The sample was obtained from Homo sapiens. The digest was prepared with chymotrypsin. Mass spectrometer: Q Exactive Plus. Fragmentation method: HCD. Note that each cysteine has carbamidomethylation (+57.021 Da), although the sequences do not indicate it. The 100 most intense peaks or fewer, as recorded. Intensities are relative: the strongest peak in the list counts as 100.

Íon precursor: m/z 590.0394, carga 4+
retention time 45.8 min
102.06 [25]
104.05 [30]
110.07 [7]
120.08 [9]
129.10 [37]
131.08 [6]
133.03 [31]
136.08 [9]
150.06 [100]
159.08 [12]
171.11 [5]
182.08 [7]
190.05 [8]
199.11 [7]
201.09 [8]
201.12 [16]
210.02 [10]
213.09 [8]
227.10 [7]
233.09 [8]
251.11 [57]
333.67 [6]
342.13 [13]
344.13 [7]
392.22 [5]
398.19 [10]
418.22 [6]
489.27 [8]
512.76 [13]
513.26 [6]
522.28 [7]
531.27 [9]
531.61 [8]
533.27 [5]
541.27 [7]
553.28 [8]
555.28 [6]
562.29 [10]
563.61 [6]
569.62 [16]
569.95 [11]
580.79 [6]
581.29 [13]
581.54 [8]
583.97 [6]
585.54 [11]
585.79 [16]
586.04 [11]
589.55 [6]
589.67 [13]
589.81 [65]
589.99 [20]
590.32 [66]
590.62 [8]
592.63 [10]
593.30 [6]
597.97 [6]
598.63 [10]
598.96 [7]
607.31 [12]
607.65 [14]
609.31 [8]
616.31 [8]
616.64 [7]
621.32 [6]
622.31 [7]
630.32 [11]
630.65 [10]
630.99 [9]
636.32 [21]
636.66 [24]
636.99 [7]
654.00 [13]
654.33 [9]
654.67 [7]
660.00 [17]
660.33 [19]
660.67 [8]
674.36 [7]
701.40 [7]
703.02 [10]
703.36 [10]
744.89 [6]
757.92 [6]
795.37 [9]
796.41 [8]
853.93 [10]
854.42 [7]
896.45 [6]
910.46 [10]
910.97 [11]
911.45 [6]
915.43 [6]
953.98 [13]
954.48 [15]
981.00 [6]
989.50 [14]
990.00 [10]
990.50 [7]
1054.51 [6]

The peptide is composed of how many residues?
21 residues in total.

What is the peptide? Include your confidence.
DLRSHGETKVKNPEDLSAETM 99%

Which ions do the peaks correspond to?
y1+ at 150.06, y2+ at 251.11, b5+ at 609.31, b6++ at 333.67, b7+ at 795.37, b7++ at 398.19, b9++ at 512.76, b10++ at 562.29, b14++ at 796.41, b14+++ at 531.27, b15++ at 853.93, b15+++ at 569.62, b16++ at 910.46, b16+++ at 607.31, b17++ at 953.98, b17+++ at 636.32, b18++ at 989.50, b18+++ at 660.00, b19+++ at 703.02, y2-H2O+ at 233.09, b10-H2O++ at 553.28, b12-H2O++ at 674.36, b18-NH3++ at 981.00, a2+ at 201.12, precursor-H2O++++ at 585.54, precursor-NH3++++ at 585.79, internal SA-CO at 131.08, internal SA at 159.08, internal PE-CO at 199.11, internal AE at 201.09, internal PE at 227.10, internal PED at 342.13, immonium E at 102.06, immonium M at 104.05, immonium H at 110.07, b9++ isotope at 513.26, b14+++ isotope at 531.61, b15+++ isotope at 569.95, precursor-NH3++++ isotope at 586.04, b16+++ isotope at 607.65, b17+++ isotope at 636.66, b17+++ 2nd isotope at 636.99, b18+++ isotope at 660.33, b18+++ 2nd isotope at 660.67, b19+++ isotope at 703.36, b15++ isotope at 854.42, b16++ isotope at 910.97, b17++ isotope at 954.48, b18++ isotope at 990.00, b18++ 2nd isotope at 990.50

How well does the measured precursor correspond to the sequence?
The computed m/z is 590.0405; the error is therefore -1.9 ppm.

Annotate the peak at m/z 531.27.
Identity of m/z 531.27: b14+++ - the first 14 residues (DLRSHGETKVKNPE), charge 3+.